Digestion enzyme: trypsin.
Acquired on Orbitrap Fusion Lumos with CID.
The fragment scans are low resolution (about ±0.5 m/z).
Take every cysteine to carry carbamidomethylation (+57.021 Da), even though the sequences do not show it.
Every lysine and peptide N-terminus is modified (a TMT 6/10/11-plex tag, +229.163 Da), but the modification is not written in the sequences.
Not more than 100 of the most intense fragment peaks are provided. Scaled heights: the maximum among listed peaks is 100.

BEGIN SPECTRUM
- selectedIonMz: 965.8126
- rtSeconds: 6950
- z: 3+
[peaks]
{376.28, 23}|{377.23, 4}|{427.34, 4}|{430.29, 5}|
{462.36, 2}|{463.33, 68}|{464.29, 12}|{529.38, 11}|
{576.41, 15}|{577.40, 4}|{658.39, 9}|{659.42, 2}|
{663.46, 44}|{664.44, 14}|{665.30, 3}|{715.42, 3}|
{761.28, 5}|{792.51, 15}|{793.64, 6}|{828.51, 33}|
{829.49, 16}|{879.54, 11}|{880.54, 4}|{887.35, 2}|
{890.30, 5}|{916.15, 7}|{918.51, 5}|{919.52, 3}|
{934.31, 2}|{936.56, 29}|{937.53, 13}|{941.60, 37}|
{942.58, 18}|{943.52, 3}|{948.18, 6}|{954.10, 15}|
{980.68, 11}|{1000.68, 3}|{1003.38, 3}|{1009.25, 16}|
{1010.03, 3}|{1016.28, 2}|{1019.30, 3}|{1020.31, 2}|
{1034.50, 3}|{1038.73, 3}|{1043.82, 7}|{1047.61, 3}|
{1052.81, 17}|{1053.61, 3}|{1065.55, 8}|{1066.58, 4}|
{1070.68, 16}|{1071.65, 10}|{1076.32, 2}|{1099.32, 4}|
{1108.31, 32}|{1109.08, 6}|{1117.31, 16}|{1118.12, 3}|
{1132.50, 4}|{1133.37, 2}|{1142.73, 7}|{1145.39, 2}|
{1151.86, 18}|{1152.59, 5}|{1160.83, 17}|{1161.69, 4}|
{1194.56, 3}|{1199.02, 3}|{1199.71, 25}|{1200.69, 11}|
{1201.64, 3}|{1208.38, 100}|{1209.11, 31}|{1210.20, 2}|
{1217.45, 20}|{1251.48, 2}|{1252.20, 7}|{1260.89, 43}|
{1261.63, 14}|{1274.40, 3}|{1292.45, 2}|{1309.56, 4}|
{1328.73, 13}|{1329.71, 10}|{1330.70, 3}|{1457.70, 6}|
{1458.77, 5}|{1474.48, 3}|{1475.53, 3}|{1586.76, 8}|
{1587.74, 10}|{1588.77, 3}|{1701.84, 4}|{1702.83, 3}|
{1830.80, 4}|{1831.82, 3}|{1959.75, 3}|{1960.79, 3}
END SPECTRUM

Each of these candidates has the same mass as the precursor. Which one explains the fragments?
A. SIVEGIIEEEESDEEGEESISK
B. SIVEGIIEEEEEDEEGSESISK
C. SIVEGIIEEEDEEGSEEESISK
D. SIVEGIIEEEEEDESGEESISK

B - SIVEGIIEEEEEDEEGSESISK.

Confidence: 99%
Peak assignments:
- y1, 376.28
- y1 13C, 377.23
- b2, 430.29
- y2, 463.33
- y2 13C, 464.29
- b3, 529.38
- y3, 576.41
- y3 13C, 577.40
- b4, 658.39
- b4 13C, 659.42
- y4, 663.46
- y4 13C, 664.44
- b5, 715.42
- y5, 792.51
- y5 13C, 793.64
- b6, 828.51
- b6 13C, 829.49
- y6, 879.54
- y6 13C, 880.54
- b14 2+, 916.15
- y7-H2O, 918.51
- y7, 936.56
- y7 13C, 937.53
- b7, 941.60
- b7 13C, 942.58
- b15 2+, 980.68
- b16 2+, 1009.25
- y16 2+, 1034.50
- y8-H2O, 1047.61
- b17 2+, 1052.81
- y8, 1065.55
- y8 13C, 1066.58
- b8, 1070.68
- b8 13C, 1071.65
- b18-H2O 2+, 1108.31
- b18 2+, 1117.31
- b19 2+, 1160.83
- y9, 1194.56
- b9, 1199.71
- b9 13C, 1200.69
- b20-H2O 2+, 1208.38
- b20 2+, 1217.45
- b21 2+, 1260.89
- b10, 1328.73
- b10 13C, 1329.71
- b11, 1457.70
- b11 13C, 1458.77
- b12, 1586.76
- b12 13C, 1587.74
- b13, 1701.84
- b13 13C, 1702.83
- b14, 1830.80
- b14 13C, 1831.82